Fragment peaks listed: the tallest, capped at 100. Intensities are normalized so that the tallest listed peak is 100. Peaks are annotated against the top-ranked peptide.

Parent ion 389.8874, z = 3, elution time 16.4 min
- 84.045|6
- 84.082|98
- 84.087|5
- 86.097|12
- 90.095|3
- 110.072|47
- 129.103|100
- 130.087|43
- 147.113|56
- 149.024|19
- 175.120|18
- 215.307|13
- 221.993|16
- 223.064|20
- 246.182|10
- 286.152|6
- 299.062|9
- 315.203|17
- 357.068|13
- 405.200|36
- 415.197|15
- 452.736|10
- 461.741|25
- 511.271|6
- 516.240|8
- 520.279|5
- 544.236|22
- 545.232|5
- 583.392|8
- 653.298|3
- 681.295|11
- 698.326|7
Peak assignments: 147.113 [y1 +K]; 246.182 [y2 +V]; 286.152 [b2 +RE]; 415.197 [b3 +E]; 544.236 [b4 +E]; 681.295 [b5 +H]; 405.200 [b6^2+ +K]; 461.741 [b7^2+ +L]; 511.271 [b8^2+ +V]; 129.103 [y1-18]; 130.087 [y1-17]; 452.736 [b7-18^2+]; 516.240 [a4]; 653.298 [a5]; 84.045 [E-18 immonium]; 84.082 [K-17 immonium]; 86.097 [L/I immonium]; 110.072 [H immonium]
Proposed sequence: REEEHKLVK [99%]
Modified residues: none; Mass error: -0.3 ppm; From protein: Small subunit processome component 20 homolog (Utp20, Q5XG71); Organism: Mus musculus; Order not shown by the fragments: R1-E2

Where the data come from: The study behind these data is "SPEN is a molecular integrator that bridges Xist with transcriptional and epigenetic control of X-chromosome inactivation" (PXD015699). Sample species: Mus musculus. Conditions of this sample: material: nuclear extract; extract: GFP-trap immunoprecipitate. Proteolysis: trypsin. Precursors were fragmented using HCD; instrument: Q Exactive HF-X.